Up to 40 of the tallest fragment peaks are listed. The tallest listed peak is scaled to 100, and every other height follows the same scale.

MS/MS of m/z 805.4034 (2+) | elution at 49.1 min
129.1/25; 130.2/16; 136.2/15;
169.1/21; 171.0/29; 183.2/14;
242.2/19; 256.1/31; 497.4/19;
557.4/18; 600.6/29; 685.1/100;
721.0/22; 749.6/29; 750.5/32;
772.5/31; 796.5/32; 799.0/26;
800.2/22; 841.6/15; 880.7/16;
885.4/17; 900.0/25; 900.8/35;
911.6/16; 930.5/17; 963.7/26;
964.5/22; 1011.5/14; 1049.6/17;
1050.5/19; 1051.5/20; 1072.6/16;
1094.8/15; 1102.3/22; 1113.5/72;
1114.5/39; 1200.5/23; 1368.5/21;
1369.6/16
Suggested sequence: GIAPASPMLGN[Deamidated]AGNPNK
ID confidence: possible, 50%
Runners-up: GIAPASPMLGNAGNPN[Deamidated]K [unlikely, 25%]; GIAPASPMLGNAGN[Deamidated]PNK [unlikely, 10%]
Protein match: MAP/microtubule affinity-regulating kinase 3 (Mark3, Q03141)
Precursor neutral mass: 1608.792 Da
Ion assignments, assuming the first:
- y1-H2O, 129.1
- b2, 171.0
- b3, 242.2
- b6, 497.4
- y11(2+), 557.4
- y12(2+) or y6, 600.6
- y14(2+), 685.1
- y8, 772.5
- p-H2O(2+), 796.5
- y9, 885.4
- y11, 1113.5
- y11 13C, 1114.5
- y12, 1200.5
- y14, 1368.5
- y14 13C, 1369.6

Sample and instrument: The sample derives from Mus musculus. Sample details: strain: Swiss; material: brain synaptic membrane fraction; time: postnatal day 15; extract: immunoprecipitation, on-bead tryptic digest. The peptides come from proteins digested with trypsin. Instrument used: Orbitrap Fusion Lumos. Fragmentation used: HCD. Fragments were measured at unit resolution, so match them within 0.5 m/z.